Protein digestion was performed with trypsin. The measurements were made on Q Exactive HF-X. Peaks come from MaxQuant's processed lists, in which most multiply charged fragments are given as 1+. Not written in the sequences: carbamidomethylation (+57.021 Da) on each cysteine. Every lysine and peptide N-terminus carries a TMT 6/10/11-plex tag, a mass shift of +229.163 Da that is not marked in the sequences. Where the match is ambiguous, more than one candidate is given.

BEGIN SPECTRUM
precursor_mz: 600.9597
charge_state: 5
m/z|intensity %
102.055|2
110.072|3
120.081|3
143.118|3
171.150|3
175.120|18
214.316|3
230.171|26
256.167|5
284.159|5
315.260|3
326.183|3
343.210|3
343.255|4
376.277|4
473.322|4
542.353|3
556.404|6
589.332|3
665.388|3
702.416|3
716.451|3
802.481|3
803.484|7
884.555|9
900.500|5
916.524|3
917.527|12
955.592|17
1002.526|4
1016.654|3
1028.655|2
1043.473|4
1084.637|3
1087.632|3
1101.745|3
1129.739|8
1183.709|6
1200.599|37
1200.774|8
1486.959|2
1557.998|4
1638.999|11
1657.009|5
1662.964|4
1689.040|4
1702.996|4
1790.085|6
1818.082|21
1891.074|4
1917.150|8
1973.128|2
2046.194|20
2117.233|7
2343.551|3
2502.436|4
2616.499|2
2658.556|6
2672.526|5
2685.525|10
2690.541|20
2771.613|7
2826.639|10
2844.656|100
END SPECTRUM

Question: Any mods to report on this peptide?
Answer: None to report.

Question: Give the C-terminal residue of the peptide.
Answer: R, that is, arginine.

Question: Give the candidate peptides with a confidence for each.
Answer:
#1 LAQKEKTAMEVEAPSKPAR [very strong, 99%]

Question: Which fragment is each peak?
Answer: 175.120 y1+; 343.210 y3+; 884.555 y6+; 955.592 y7+; 1084.637 y8+; 1183.709 y9+; 1973.128 y14+; 343.255 b1+; 542.353 b3+; 1028.655 b5+; 1486.959 b7+; 1557.998 b8+; 1689.040 b9+; 1818.082 b10+; 1917.150 b11+; 2046.194 b12+; 2117.233 b13+; 2658.556 b16+; 326.183 y3-NH3+; 315.260 a1+; 1790.085 a10+; 102.055 imm(E); 230.171 whole tag

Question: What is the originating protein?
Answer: Uncharacterized protein C11orf98 (C11orf98, E9PRG8), residues 78 to 96.